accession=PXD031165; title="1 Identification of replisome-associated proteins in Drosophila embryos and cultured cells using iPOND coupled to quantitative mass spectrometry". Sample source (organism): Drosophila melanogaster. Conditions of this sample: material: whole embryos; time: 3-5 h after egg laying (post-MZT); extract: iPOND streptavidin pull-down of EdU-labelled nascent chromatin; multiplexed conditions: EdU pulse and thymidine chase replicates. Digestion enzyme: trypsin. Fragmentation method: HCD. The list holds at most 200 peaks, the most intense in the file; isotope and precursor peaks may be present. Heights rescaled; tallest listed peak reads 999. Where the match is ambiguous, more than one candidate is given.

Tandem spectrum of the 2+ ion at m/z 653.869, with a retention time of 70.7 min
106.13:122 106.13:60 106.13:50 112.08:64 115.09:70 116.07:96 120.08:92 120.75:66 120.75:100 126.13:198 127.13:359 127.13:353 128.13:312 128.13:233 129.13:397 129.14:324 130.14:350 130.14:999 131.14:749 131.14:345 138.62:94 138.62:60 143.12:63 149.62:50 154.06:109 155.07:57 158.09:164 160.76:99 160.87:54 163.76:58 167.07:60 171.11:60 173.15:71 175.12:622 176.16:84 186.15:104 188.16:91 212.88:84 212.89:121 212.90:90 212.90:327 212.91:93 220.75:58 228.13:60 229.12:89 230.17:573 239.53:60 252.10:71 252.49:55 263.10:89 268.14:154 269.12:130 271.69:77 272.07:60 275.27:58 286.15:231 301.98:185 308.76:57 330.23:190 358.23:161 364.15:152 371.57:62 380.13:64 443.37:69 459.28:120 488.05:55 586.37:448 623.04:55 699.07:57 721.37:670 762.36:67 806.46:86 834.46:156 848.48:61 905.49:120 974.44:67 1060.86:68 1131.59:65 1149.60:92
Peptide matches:
  [+229.1629]-QTFDLAVQR | 0.99
Molecular formula: C55[13C]4H96N15[15N]O17; Intensity explained: 65%; Bonds covered: 6 of 8; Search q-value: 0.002; From protein: BRWD3 (BRWD3, Q9VC96); Protein positions: 1105-1113; Species: Drosophila melanogaster; Neutral mass: 1305.723 Da; Residues the ladder does not order: F3-D4, V7-Q8
Peak identities: tag reporter 130.14 | tag reporter 131.14 | b4 721.37 | y1 175.12 | whole tag 230.17 | y5 586.37 | tag reporter 129.13 | tag reporter 127.13 | tag reporter 127.13 | tag reporter 130.14 | tag reporter 131.14 | tag reporter 129.14 | tag reporter 128.13 | tag reporter 128.13 | y2-NH3 286.15 | tag reporter 126.13 | a1 330.23 | y1-NH3 158.09 | b1 358.23 | b5 834.46 | TFD internal 364.15 | b6 905.49 | b2 459.28 | imm(F) 120.08 | a5 806.46